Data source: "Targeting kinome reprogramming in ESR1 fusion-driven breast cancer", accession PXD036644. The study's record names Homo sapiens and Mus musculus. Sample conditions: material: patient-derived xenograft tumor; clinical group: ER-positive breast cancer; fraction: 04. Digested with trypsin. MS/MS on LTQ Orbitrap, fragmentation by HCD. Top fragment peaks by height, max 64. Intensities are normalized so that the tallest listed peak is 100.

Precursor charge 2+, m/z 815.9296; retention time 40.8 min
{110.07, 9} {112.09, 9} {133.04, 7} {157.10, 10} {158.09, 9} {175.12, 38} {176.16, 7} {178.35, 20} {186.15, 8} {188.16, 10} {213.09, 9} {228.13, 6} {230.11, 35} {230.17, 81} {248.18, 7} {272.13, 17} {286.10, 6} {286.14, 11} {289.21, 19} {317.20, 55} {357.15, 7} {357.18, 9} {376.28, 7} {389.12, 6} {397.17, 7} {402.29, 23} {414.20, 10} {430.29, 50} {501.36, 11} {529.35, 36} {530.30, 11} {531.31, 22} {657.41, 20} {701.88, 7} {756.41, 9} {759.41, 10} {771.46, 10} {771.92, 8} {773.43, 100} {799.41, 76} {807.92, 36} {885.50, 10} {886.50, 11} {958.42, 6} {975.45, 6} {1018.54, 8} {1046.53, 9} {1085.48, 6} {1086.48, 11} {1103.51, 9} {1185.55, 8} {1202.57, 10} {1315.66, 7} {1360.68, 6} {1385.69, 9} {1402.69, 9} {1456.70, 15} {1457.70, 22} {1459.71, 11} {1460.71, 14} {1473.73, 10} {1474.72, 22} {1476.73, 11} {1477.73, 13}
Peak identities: 230.17 whole tag, 317.20 b1, 430.29 b2, 529.35 b3, 230.11 y2, 402.29 a2, 657.41 b4, 289.21 a1, 501.36 a3, 886.50 b6 isotope, 885.50 b6, 771.46 b5, 213.09 y2-NH3, 112.09 imm(R-NH3), 357.15 int(QNN), 133.04 imm(C(cam)), 1085.48 y9-NH3, 389.12 int(NNC(+57.02))
Candidate: (+229.16)-SLVQNNC(+57.02)LSRPN
Confidence: near certain
Mods: a TMT 6/10/11-plex tag on the N-terminus and carbamidomethylation on C7
Molecular formula: C64[13C]4H116N21[15N]O22S
Theoretical neutral mass: 1629.8460 Da
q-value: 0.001
Neutral mass: 1629.845 Da
Order not shown by the fragments: C7-R10, P11-N12